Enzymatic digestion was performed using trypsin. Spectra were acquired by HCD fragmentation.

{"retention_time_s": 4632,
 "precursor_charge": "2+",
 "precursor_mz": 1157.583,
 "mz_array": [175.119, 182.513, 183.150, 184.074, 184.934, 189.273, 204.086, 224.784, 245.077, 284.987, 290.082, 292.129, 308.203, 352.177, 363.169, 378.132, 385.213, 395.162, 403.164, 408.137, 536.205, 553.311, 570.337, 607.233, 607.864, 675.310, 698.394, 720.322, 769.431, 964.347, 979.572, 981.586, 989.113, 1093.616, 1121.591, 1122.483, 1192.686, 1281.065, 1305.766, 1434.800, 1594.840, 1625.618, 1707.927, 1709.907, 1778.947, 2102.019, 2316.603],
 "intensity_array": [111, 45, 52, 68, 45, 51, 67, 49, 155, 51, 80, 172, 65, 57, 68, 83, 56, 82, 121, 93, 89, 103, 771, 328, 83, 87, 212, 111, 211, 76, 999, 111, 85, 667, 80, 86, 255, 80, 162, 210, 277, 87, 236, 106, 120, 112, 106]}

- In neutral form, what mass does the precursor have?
  2313.151 Da, from (m/z − 1.00728) × 2.

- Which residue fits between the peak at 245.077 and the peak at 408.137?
  Measured gap 163.060 versus residue mass 163.063: a match to tyrosine (Y).

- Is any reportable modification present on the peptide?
  Yes, report carbamidomethylation on C7.

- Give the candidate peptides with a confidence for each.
  DEYQALC[+57.0215]ELVNPIAQPLANR [99%]

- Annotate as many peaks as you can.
  175.119 → y1
245.077 → b2
290.082 → internal C[+57.0215]E
292.129 → internal YQ
363.169 → internal YQA
403.164 → internal LC[+57.0215]E
408.137 → b3
536.205 → b4
553.311 → y5-NH3
570.337 → y5
607.233 → b5
698.394 → y6
720.322 → b6
769.431 → y7
979.572 → y9
1093.616 → y10
1122.483 → b9
1192.686 → y11
1305.766 → y12
1434.800 → y13
1594.840 → y14
1707.927 → y15
1778.947 → y16

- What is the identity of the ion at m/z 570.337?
  m/z 570.337 is labelled y5, which refers to the last 5 residues (PLANR), charge 1+.

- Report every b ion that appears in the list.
  b2, b3, b4, b5, b6 and b9.